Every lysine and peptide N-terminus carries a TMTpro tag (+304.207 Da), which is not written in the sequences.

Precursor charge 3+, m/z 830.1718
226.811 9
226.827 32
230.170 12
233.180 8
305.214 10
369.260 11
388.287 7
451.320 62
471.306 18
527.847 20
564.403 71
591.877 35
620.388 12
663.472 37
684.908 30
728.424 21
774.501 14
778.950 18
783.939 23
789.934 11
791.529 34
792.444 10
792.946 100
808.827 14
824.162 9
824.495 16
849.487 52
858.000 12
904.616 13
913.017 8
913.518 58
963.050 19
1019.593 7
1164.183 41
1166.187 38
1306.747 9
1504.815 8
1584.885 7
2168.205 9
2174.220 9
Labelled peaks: 305.214 (tag ion), 369.260 (b1^2), 451.320 (y1), 471.306 (b3^2), 527.847 (b4^2), 564.403 (y2), 591.877 (b5^2), 620.388 (b6^2), 663.472 (y3), 684.908 (b7^2), 728.424 (b8^2), 774.501 (y4-NH3), 783.939 (b9-H2O^2), 791.529 (y4), 792.946 (b9^2), 824.162 (precursor-H2O^3), 824.495 (precursor-NH3^3), 849.487 (b10^2), 904.616 (y5), 913.518 (b11^2), 963.050 (b12^2), 1019.593 (b13^2), 1306.747 (y9), 1584.885 (b9)
Best candidate: KGFLQGESEIQVLK (99%)
Molecular formula: C95[13C]21H193N21[15N]6O31
Monoisotopic mass: 2487.4882 Da
Explained intensity: 74%
Bonds covered: 12 of 13
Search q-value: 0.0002
Protein: ABC-type transporter, ATP-binding protein (Bd0341, Q6MQW2)
Residues whose order the peaks leave open: G2-F3

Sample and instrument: The analysed material came from Bdellovibrio bacteriovorus HD100. Experimental condition: strain: HD100 and K-12 MG1655; material: cell pellet; genotype: wild type; medium: Ca/HEPES buffer. The protease used was trypsin. The mass spectrometer was Orbitrap Fusion Lumos.